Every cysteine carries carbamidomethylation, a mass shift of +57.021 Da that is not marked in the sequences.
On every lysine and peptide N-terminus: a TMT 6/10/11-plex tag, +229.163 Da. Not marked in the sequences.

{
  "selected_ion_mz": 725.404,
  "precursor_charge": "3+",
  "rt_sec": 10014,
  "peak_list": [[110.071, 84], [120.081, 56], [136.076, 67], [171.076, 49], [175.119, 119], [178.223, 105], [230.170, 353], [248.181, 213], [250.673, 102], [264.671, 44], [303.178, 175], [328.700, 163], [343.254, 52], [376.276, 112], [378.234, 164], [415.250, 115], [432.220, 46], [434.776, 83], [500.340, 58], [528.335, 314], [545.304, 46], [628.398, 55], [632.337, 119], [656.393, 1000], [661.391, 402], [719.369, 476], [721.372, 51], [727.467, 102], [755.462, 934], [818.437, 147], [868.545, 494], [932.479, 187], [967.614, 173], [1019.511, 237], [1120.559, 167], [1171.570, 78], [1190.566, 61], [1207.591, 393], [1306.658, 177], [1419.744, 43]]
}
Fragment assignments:
175.119  y1
230.170  tag ion
303.178  y3
415.250  b2
432.220  y4
500.340  a3
528.335  b3
545.304  y5
628.398  a4
632.337  y6
656.393  b4
719.369  y7
727.467  a5
755.462  b5
818.437  y8
868.545  b6
932.479  y9
967.614  b7
1019.511  y10
1120.559  y11
1190.566  y12-NH3
1207.591  y12
1306.658  y13
1419.744  y14
Top candidate: QGIQVLVSTSNVSSLEGAR
Certainty: 0.99
Next best: none
Modifications: only the fixed ones
Calculated mass: 2173.1906 Da
Cleavages seen: 16 of 18
Source protein: Fatty acid synthase (Fasn, P19096)
Organism: Mus musculus
Observed mass: 2173.190 Da

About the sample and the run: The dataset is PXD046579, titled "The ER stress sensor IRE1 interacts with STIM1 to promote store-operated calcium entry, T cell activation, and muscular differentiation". Sample source (organism): Mus musculus. Sample conditions: strain: mouse embryonic fibroblasts; material: cells; medium: 25 mM glucose medium; extract: Fe-NTA phosphopeptide enrichment; mixed genotypes: IRE1 knockout and IRE1 knockout with IRE1-HA re-expression. Protein digestion was performed with trypsin. Fragmentation: HCD; instrument: Orbitrap Fusion Lumos.